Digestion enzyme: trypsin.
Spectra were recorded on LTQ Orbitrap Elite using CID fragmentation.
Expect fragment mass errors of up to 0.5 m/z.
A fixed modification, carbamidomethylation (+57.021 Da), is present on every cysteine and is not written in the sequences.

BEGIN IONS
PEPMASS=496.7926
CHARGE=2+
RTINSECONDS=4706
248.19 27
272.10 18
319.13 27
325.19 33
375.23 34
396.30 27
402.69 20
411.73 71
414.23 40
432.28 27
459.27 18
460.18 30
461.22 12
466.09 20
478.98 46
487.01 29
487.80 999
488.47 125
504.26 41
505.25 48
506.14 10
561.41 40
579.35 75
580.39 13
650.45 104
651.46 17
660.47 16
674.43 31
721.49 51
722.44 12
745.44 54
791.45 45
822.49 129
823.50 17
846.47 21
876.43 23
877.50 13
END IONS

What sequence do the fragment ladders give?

Neutral mass 991.571 Da (precursor m/z 496.7926, 2+).

y series, read from the C-terminus, starting from water plus a proton (19.018):
y2 248.19: +229.17 = a gap that may be D + N, or K/Q + T (this step gives no order)
y3 319.13: +70.94 = A
y4 432.28: +113.15 = L/I
y5 579.35: +147.07 = F
y6 650.45: +71.10 = A
y7 721.49: +71.04 = A
y8 822.49: +101.00 = T
What is left from the last y ion to MH+: 170.09 = a gap that may be A + V, or G + L/I (this step gives no order)

b ions: N-terminus first, starting mass one proton (1.007):
b ion 674.43: +673.42 = a stretch of undetermined residues
b ion 745.44: +71.01 = A
b ion 846.47: +101.03 = T
Mass difference, last b ion to MH+ minus H2O: 128.10 = K/Q

That gives <gap 170.09>TAAFLAT(K/Q); these steps do not settle the rest. Leu and Ile weigh the same, so both are written L.

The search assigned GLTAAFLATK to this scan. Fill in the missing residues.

170.09: GL, 170.106 by calculation
Whole peptide: calculated 991.570 Da, measured 991.571.

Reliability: 0.99
Ion assignments:
| m/z | ion |
|---|---|
| 487.80 | prec-H2O++ |
| 822.49 | y8 |
| 650.45 | y6 |
| 579.35 | y5 |
| 411.73 | y8++ |
| 745.44 | b8 |
| 721.49 | y7 |
| 325.19 | b4-H2O |
| 674.43 | b7 |
| 319.13 | y3 |
| 396.30 | b5-H2O |
| 432.28 | y4 |
| 248.19 | y2 |
| 846.47 | b9 |
| 823.50 | y8 13C |
| 651.46 | y6 13C |
| 580.39 | y5 13C |
| 722.44 | y7 13C |